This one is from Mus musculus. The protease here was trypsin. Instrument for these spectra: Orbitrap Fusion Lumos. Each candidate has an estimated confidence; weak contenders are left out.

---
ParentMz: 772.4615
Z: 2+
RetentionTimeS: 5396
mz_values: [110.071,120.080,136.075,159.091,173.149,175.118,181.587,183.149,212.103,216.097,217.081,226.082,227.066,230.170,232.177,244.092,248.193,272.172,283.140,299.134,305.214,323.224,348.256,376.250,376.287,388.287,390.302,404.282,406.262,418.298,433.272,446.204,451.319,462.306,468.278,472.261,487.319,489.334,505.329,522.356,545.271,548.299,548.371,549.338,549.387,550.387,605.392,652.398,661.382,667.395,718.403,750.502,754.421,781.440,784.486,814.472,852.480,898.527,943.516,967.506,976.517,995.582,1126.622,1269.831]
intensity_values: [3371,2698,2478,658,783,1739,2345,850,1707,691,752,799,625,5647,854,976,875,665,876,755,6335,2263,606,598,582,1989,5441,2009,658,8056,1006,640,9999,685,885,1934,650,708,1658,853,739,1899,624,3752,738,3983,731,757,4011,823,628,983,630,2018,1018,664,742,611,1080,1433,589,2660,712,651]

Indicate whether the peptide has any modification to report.
Yes, this peptide carries a TMTpro tag on the N-terminus and a TMTpro tag on K8.

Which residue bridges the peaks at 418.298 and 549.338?
The separation is 131.040, consistent with methionine (M) at residue mass 131.040.

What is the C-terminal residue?
That is lysine (K).

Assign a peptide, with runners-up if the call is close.
(tmtpro)-IMPNSFVK(tmtpro) (very high, 99%)

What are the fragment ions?
imm F at 120.080 | internal PNS at 299.134 | tag ion at 305.214 | a1 at 390.302 | b1 at 418.298 | internal PNSF at 446.204 | y1 at 451.319 | internal PNSFV at 545.271 | b2 at 549.338 | y2 at 550.387 | y4 at 784.486 | y5 at 898.527 | b6-H2O at 976.517 | y6 at 995.582 | y7 at 1126.622
Probably mixed in: (tmtpro)-VTFEADENENITVVK(tmtpro) (3+), giving b2 at 505.329 | b3 at 652.398 | y4 at 750.502 | b4 at 781.440 | b5 at 852.480 | b6 at 967.506